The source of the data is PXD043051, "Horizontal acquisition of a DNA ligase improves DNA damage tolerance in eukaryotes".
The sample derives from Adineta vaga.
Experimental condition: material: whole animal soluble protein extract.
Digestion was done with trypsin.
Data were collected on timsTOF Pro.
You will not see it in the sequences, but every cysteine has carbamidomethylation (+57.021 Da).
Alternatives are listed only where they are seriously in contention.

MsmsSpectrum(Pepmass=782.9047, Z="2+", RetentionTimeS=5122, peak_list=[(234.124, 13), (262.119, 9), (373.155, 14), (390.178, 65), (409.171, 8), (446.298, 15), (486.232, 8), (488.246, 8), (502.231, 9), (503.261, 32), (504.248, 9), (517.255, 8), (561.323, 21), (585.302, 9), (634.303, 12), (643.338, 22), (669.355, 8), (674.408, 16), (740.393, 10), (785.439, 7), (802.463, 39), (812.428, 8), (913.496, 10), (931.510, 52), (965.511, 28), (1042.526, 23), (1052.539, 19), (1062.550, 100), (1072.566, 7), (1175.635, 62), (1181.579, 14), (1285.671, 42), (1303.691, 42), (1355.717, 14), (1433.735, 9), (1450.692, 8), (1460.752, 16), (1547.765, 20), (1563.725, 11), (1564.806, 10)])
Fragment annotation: 234.124 (a2); 262.119 (b2); 390.178 (b3); 446.298 (y4); 486.232 (b4-17); 502.231 (int QLME); 503.261 (b4); 561.323 (y5); 634.303 (b5); 643.338 (y11-18^2); 674.408 (y6); 785.439 (y7-17); 802.463 (y7); 913.496 (y8-18); 931.510 (y8); 1062.550 (y9); 1175.635 (y10); 1285.671 (y11-18); 1303.691 (y11); 1433.735 (y12-17); 1564.806 (parent)
Peptide candidates:
  NFQLMEQLDSLVK	confident, 99%
PTMs: none; Monoisotopic mass: 1563.7967 Da; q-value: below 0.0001; Order not shown by the fragments: N1-F2, S10-K13